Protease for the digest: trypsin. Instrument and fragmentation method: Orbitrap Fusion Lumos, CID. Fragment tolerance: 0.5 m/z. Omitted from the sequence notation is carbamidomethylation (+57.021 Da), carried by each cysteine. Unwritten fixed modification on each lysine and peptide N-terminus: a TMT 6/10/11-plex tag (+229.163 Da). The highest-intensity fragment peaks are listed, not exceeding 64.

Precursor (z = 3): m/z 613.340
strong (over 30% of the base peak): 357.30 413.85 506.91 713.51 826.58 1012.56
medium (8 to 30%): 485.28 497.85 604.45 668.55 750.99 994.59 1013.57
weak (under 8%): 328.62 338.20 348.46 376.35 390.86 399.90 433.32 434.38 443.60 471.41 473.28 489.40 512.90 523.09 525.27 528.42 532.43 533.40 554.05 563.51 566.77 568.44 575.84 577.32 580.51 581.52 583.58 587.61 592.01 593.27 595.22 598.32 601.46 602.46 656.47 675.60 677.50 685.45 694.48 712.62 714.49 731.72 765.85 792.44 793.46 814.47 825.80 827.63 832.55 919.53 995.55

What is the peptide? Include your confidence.
VAAGQGLPTESLFYR
ID confidence: 99%
Also possible: nothing close

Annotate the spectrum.
338.20 (y2); 357.30 (b6²⁺); 413.85 (b7²⁺); 471.41 (b3); 485.28 (y3); 497.85 (y8-H2O²⁺); 506.91 (y8²⁺); 528.42 (b4); 563.51 (y9²⁺); 592.01 (y10²⁺); 598.32 (y4); 656.47 (b5); 668.55 (b12-H2O²⁺); 677.50 (b12²⁺); 685.45 (y5); 713.51 (b6); 714.49 (b6 isotope); 750.99 (b13²⁺); 814.47 (y6); 826.58 (b7); 827.63 (b7 isotope); 832.55 (b14²⁺); 994.59 (y8-H2O); 1012.56 (y8); 1013.57 (y8 isotope)

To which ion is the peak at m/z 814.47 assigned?
At m/z 814.47 the ion is y6, which denotes the last 6 residues (ESLFYR), charge 1+.

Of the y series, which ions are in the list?
y2, y3, y4, y5, y6, y8, y9 and y10.

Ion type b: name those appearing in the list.
b3, b4, b5, b6, b7, b12, b13 and b14.

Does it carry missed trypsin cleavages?
Missed cleavages: none.